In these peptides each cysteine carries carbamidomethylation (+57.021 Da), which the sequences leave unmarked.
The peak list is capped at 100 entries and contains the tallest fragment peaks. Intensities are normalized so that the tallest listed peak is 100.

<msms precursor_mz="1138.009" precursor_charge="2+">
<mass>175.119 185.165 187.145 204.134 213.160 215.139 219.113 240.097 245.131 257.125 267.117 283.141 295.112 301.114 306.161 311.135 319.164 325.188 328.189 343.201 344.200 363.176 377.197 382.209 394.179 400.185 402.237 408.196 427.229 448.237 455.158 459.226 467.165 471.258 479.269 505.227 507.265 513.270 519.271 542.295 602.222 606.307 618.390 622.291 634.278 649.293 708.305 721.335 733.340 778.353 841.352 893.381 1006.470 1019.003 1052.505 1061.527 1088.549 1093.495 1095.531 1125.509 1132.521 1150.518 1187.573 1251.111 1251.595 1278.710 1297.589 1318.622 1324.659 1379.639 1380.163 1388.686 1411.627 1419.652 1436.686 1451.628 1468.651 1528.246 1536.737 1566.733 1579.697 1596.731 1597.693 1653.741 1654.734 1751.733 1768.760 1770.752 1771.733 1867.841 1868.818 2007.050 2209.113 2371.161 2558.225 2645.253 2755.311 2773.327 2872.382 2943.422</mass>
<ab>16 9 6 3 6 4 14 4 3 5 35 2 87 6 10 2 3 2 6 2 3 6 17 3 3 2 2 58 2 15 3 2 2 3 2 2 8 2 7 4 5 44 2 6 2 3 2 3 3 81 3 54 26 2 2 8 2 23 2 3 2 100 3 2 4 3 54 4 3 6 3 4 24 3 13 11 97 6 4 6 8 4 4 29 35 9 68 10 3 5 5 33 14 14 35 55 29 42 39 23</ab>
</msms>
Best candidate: YMLVDGQGNFGSIDGDSAAAMR
Chance of being right: 0.99
PTMs: none
Formula: C95H147N27O34S2
Calculated monoisotopic mass: 2274.0045 Da
Intensity explained: 67%
Cleavages seen: 19 of 21
Species: Enterobacter cloacae
Stretches of unproven order: Y1-M2, G6-Q7
Peak identities:
175.119 → y1
185.165 → int LV-CO
213.160 → int LV
245.131 → int ML
267.117 → a2
295.112 → b2
301.114 → int DGQ
306.161 → y2
328.189 → int LVD
344.200 → int MLV
377.197 → y3
400.185 → int VDGQ
408.196 → b3
448.237 → y4
459.226 → int MLVD
479.269 → a4
507.265 → b4
519.271 → y5
606.307 → y6
622.291 → b5
649.293 → y13 2+
721.335 → y7
778.353 → y8
893.381 → y9
1006.470 → y10
1093.495 → y11
1125.509 → b10
1132.521 → y12-H2O
1150.518 → y12
1297.589 → y13
1411.627 → y14
1451.628 → y15-NH3
1468.651 → y15
1579.697 → y16-NH3
1653.741 → y17
1654.734 → y17 iso1
1751.733 → y18-NH3
1768.760 → y18
1867.841 → y19

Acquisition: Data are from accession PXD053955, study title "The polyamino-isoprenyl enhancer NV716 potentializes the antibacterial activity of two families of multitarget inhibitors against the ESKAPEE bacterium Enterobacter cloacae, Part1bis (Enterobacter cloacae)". The sample material stems from Enterobacter cloacae. Sample conditions: strain: ATCC 23355; material: cell lysate; extract: streptavidin enrichment of click-labelled proteins. Enzyme: trypsin. The data come from Q Exactive Plus. Processing: isotope clusters collapsed and converted to charge 1; other peaks left as measured.